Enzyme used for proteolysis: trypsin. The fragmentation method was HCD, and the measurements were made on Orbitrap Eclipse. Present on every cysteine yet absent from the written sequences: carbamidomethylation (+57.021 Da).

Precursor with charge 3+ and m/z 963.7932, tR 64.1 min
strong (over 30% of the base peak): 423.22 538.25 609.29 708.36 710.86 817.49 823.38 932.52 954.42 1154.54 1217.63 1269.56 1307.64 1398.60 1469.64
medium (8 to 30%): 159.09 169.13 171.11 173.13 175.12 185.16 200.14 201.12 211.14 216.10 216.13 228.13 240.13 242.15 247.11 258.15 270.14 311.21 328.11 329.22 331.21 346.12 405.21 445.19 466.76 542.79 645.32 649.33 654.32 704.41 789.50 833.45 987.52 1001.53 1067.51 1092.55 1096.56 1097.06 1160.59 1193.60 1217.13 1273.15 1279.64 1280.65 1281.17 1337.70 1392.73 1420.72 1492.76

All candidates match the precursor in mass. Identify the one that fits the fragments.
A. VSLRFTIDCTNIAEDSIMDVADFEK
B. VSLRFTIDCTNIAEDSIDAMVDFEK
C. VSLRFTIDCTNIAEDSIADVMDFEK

A, which is VSLRFTIDCTNIAEDSIMDVADFEK. Matched b and y ions by option: 21 for A, 18 for B and 18 for C.

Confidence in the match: 99%
Annotation: 954.42 y8, 1307.64 b11, 932.52 b8, 1469.64 y13, 823.38 y7, 817.49 b7, 609.29 y5, 1269.56 y11, 1398.60 y12, 423.22 y3, 708.36 y6, 1154.54 y10, 538.25 y4, 710.86 b12^2, 1067.51 y9, 1420.72 b12, 173.13 internal-SL-28, 1392.73 a12, 228.13 internal-NI, 654.32 b11^2, 201.12 internal-SL, 1092.55 b9, 258.15 y2-18, 704.41 b6, 445.19 internal-EDSI, 1193.60 b10, 216.10 internal-TN, 405.21 y3-18, 171.11 internal-VA, 200.14 internal-NI-28, 1280.65 a11 isotope, 789.50 a7, 645.32 b11-18^2, 1279.64 a11, 466.76 b8^2